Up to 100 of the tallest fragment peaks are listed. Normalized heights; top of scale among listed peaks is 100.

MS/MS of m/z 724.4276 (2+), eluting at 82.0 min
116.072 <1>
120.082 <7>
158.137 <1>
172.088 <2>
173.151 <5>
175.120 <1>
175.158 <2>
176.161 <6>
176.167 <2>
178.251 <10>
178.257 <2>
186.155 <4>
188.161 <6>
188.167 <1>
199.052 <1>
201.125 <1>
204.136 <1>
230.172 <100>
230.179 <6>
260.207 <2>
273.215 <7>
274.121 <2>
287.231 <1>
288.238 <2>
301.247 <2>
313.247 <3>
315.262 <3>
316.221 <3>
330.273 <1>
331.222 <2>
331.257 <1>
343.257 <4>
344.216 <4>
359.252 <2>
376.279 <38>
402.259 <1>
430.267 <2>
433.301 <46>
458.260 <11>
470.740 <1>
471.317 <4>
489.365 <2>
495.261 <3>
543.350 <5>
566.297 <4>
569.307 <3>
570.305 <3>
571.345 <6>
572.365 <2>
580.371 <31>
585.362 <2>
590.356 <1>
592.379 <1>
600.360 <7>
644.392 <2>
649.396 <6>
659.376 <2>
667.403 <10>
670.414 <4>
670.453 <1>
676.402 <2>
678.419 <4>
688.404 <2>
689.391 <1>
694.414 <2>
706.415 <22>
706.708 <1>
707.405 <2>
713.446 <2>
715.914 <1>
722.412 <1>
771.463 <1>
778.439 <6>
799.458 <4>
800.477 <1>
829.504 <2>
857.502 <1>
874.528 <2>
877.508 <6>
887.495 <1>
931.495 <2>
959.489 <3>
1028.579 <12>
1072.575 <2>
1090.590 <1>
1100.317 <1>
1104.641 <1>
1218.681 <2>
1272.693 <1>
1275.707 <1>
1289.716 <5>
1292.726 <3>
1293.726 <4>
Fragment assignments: y1 (376.279); y2 (489.365); y3 (649.396); y4 (778.439); y5 (877.508); y7 (1104.641); b1 (344.216); b2 (458.260); b3 (571.345); b4 (670.414); b5 (799.458); b6 (959.489); b7 (1072.575); y1-NH3 (359.252); a1 (316.221); a2 (430.267); a3 (543.350); a5 (771.463); a6 (931.495); precursor-NH3^2 (715.914); intact tag (230.172)
Likeliest peptide: [+229.1629]-NNIVEC[+57.0215]LK[+229.1629]
ID confidence: secure
PTMs: a TMT 6/10/11-plex tag on the N-terminus, carbamidomethylation on C6 and a TMT 6/10/11-plex tag on K8 | Formula: C57[13C]8H112N14[15N]2O18S | Error: +9.4 ppm | Share of listed intensity explained: 41% | Cleavages seen: 7 of 7 | Neutral mass: 1446.841 Da

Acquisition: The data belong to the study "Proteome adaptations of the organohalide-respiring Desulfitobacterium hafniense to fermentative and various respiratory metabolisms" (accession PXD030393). The sample analysed here came from Desulfitobacterium hafniense DCB-2. Recorded for this sample: strain: DCB-2; material: cells; extract: OFF-Gel peptide fraction; fraction: 06. The protein sample was treated with trypsin for digestion. Acquired on Orbitrap Fusion Lumos with HCD.